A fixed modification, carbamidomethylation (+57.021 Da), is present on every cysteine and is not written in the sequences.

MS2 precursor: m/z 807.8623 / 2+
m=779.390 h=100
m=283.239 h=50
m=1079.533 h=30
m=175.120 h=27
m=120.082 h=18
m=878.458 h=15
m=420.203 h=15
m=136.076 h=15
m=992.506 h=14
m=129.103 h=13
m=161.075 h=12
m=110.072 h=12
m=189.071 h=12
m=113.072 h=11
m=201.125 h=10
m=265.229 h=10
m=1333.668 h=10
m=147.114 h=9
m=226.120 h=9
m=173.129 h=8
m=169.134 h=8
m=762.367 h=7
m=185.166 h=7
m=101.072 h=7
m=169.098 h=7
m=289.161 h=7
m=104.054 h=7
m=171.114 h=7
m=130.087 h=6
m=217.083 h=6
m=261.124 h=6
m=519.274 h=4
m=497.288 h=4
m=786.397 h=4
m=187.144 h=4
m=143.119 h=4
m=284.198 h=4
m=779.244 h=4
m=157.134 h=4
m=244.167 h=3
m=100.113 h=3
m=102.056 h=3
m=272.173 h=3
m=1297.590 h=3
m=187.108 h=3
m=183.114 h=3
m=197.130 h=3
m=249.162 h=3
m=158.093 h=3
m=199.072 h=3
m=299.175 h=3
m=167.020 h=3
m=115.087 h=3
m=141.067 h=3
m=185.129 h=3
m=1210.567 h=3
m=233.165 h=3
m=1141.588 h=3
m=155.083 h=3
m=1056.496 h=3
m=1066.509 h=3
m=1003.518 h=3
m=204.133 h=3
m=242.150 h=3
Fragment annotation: y1 +R = 175.120, y2 +N = 289.161, y3 +M = 420.203, y4 +V = 519.274, y6 +PY = 779.390, y7 +V = 878.458, y8 +N = 992.506, y9 +S = 1079.533, y10 +M = 1210.567, y11 +S = 1297.590, b2 +GM = 189.071, y1-17 = 158.093, y6-17 = 762.367, a2 = 161.075, int(VP-28) = 169.134, int(VP) = 197.130, int(ES-18) = 199.072, int(ES) = 217.083, int(PY) = 261.124, imm(E) = 102.056, imm(M) = 104.054, imm(Y) = 136.076
Rank 1: GMESMSNVPYVMNR, 99%
Modifications: none
Explained intensity: 52%
Cleavages seen: 11 of 13
Protein's organism: Homo sapiens
Residues the ladder does not order: G1-M2, P9-Y10

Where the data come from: organism=Homo sapiens. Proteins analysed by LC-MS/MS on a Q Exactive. The sample: method: Q Exactive, LC-MS/MS. Ion dissociation was performed by HCD.